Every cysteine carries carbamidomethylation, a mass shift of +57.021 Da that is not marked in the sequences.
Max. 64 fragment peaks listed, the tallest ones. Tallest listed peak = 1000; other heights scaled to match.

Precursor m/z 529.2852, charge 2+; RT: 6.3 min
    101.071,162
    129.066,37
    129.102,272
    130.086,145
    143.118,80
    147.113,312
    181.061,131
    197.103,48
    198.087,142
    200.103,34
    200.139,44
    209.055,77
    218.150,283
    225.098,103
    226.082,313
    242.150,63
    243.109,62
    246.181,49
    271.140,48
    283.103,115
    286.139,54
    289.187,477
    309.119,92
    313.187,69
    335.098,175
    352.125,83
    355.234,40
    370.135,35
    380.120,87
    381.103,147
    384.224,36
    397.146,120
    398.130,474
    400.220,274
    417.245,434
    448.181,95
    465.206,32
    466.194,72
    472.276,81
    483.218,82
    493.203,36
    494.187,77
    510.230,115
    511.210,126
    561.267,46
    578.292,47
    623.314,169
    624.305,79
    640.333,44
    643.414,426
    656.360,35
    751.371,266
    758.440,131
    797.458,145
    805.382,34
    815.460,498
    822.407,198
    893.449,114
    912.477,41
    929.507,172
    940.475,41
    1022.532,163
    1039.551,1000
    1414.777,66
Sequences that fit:
1. QNGDLLQAAK (high)
Formula: C44H76N14O16
Monoisotopic mass: 1056.5564 Da
Precursor error: -0.5 ppm
Cleavages seen: 8 of 9
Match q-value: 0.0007
Stretches of unproven order: none
Peaks accounted for:
    101.071,162 [a1]
    129.066,37 [n/a]
    129.102,272 [y1-H2O]
    130.086,145 [y1-NH3]
    143.118,80 [n/a]
    147.113,312 [y1]
    181.061,131 [n/a]
    197.103,48 [n/a]
    198.087,142 [n/a]
    200.103,34 [int(QA)]
    200.139,44 [y2-H2O]
    209.055,77 [n/a]
    218.150,283 [y2]
    225.098,103 [b2-H2O]
    226.082,313 [b2-NH3]
    242.150,63 [int(LQ)]
    243.109,62 [b2]
    246.181,49 [n/a]
    271.140,48 [int(QAA)]
    283.103,115 [b3-NH3]
    286.139,54 [int(GDL)]
    289.187,477 [y3]
    309.119,92 [n/a]
    313.187,69 [int(LQA)]
    335.098,175 [n/a]
    352.125,83 [n/a]
    355.234,40 [int(LLQ)]
    370.135,35 [n/a]
    380.120,87 [n/a]
    381.103,147 [n/a]
    384.224,36 [int(LQAA)]
    397.146,120 [b4-H2O]
    398.130,474 [b4-NH3]
    400.220,274 [y4-NH3]
    417.245,434 [y4]
    448.181,95 [n/a]
    465.206,32 [n/a]
    466.194,72 [n/a]
    472.276,81 [n/a]
    483.218,82 [n/a]
    493.203,36 [n/a]
    494.187,77 [n/a]
    510.230,115 [b5-H2O]
    511.210,126 [b5-NH3]
    561.267,46 [n/a]
    578.292,47 [n/a]
    623.314,169 [b6-H2O]
    624.305,79 [n/a]
    640.333,44 [n/a]
    643.414,426 [y6]
    656.360,35 [n/a]
    751.371,266 [b7-H2O]
    758.440,131 [y7]
    797.458,145 [y8-H2O]
    805.382,34 [n/a]
    815.460,498 [y8]
    822.407,198 [b8-H2O]
    893.449,114 [b9-H2O]
    912.477,41 [y9-NH3]
    929.507,172 [y9]
    940.475,41 [n/a]
    1022.532,163 [n/a]
    1039.551,1000 [n/a]
    1414.777,66 [n/a]

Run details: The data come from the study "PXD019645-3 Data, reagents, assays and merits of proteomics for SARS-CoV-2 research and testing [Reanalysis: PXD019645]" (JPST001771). Recorded for this sample: material: cells. Proteins were proteolysed with trypsin. Note that the instrument was Orbitrap Fusion Lumos.